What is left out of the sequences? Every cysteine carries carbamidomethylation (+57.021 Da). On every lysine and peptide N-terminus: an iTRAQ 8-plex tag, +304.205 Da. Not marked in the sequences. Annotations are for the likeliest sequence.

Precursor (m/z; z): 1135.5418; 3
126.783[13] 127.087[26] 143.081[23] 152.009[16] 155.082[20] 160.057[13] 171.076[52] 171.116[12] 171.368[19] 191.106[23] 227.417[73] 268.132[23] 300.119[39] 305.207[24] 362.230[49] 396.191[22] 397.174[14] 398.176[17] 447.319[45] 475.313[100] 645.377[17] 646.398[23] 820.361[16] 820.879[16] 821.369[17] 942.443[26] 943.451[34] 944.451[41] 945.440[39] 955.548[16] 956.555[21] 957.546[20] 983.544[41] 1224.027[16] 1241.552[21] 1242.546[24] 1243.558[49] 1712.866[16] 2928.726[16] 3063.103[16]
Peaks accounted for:
- y10, 942.44
- y13, 1241.55
- b1, 362.23
- b2, 475.31
- b4, 645.38
- b8, 983.54
- a2, 447.32
- a8, 955.55
- internal P[+15.9949]GE, 300.12
- y13 iso1, 1242.55
ID: GLP[+15.9949]GP[+15.9949]PGAP[+15.9949]GPQGFQGPP[+15.9949]GEP[+15.9949]GEPGASGPM[+15.9949]GPR, very weak; or GLP[+15.9949]GPP[+15.9949]GAP[+15.9949]GP[+15.9949]QGFQGPPGEP[+15.9949]GEPGASGPM[+15.9949]GPR, very weak; or GLP[+15.9949]GP[+15.9949]PGAP[+15.9949]GP[+15.9949]QGFQGPPGEP[+15.9949]GEP[+15.9949]GASGPMGPR, very weak

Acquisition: Taxon: Capra hircus. The sample: strain: Anhui white goat; material: ovary; itraq mix: prepubertal and pubertal ovaries. Digestion was done with trypsin. Instrument for these spectra: Q Exactive HF.